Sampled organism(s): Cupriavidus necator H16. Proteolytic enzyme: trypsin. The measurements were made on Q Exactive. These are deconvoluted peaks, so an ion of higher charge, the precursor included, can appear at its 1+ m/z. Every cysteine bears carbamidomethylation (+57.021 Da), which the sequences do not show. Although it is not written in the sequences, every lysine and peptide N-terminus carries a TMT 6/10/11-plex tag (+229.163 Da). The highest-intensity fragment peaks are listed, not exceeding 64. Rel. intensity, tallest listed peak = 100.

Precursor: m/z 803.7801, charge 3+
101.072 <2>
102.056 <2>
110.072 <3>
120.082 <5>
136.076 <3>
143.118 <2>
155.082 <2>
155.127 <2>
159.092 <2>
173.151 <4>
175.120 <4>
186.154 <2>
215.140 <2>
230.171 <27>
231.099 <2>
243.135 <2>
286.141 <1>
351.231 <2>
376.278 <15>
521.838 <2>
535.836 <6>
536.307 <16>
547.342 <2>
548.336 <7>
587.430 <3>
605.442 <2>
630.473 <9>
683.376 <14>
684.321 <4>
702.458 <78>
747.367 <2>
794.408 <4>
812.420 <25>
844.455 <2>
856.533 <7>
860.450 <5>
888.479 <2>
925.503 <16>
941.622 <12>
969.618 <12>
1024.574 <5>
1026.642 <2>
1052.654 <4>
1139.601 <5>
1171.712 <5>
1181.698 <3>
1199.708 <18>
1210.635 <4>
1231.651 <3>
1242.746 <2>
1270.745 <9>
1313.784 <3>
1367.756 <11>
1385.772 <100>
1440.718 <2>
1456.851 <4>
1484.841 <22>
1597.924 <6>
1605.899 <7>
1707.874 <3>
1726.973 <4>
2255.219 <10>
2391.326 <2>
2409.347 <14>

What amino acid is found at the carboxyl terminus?
Lysine (K)

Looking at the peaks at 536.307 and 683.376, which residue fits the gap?
The distance between the peaks is 147.069, which fits the residue mass of phenylalanine (F), 147.068.

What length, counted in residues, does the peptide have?
Number of residues: 15.

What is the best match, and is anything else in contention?
KDPGLTEADVIEFCK, 99%

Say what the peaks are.
y1 (376.278); y2 (536.307); y3 (683.376); y4 (812.420); y5 (925.503); y6 (1024.574); y7 (1139.601); y8 (1210.635); y10 (1440.718); y13 (1707.874); b1 (587.430); b2 (702.458); b4 (856.533); b5 (969.618); b6++ (535.836); b7 (1199.708); b8 (1270.745); b9 (1385.772); b10 (1484.841); b11 (1597.924); b12 (1726.973); y4-H2O (794.408); b6-H2O (1052.654); b7-H2O (1181.698); b9-H2O (1367.756); a5 (941.622); a7 (1171.712); a8 (1242.746); a10 (1456.851); p (2409.347); PG internal (155.082); LT internal (215.140); TE internal (231.099); IE internal (243.135); ADV internal (286.141); immonium E (102.056); immonium F (120.082); whole tag (230.171)

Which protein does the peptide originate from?
Long-chain-fatty-acid--CoA ligase (fadD3, Q0K6K9), residues 508 to 522.

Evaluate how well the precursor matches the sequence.
The calculated m/z is 803.7816, so the error is -1.9 ppm.

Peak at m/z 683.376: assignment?
m/z 683.376 is assigned as y3, that is, the last 3 residues (FCK), charge 1+.

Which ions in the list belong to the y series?
y1, y2, y3, y4, y5, y6, y7, y8, y10 and y13.